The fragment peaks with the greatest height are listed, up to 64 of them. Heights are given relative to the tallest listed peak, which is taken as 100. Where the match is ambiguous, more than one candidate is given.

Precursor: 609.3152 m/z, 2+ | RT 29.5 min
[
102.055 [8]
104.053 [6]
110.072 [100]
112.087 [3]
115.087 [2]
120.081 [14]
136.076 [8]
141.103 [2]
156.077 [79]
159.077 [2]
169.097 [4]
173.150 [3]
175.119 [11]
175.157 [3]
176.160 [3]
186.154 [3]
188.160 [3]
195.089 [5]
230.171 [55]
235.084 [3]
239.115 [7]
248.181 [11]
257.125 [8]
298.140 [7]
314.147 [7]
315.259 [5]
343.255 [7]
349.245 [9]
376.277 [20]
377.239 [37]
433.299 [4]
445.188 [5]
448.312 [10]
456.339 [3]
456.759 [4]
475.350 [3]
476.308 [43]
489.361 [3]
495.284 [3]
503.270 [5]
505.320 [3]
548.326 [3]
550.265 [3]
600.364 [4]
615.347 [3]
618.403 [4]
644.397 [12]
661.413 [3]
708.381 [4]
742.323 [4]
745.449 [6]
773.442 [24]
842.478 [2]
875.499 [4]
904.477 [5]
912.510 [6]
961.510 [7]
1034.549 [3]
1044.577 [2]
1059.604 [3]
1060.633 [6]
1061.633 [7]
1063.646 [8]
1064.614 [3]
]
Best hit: [TMT6plex]-FVPAEMGTH
Match probability: 99%
Alternative assignments: none found
Modified residues: a TMT 6/10/11-plex tag on the N-terminus | Chemical formula: C52[13C]4H85N12[15N]O15S | Theoretical neutral mass: 1216.6113 Da | Mass error: +3.7 ppm | Cleavages seen: 7 of 8 | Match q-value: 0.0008 | Observed mass: 1216.616 Da | Specificity: one end was not made by the enzyme | Residues whose order the peaks leave open: P3-A4
Peak labels: 102.06 imm(E), 104.05 imm(M), 110.07 imm(H), 120.08 imm(F), 141.10 int(PA-CO), 156.08 y1+, 159.08 int(GT), 169.10 int(PA), 230.17 intact tag, 239.12 y2-H2O+, 257.13 y2+, 298.14 int(PAE), 314.15 y3+, 349.25 a1+, 377.24 b1+, 445.19 y4+, 448.31 a2+, 476.31 b2+, 644.40 b4+, 742.32 y7+, 745.45 a5+, 773.44 b5+, 904.48 b6+, 961.51 b7+

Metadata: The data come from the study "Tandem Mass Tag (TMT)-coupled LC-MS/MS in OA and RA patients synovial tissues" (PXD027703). organism=Homo sapiens. Experimental condition: run type: fraction series; material: synovial tissue; mixed groups: rheumatoid arthritis pools and osteoarthritis pools; extract: high pH reversed-phase peptide fraction. Proteins were proteolysed with trypsin. Mass spectrometer Q Exactive, fragmentation HCD.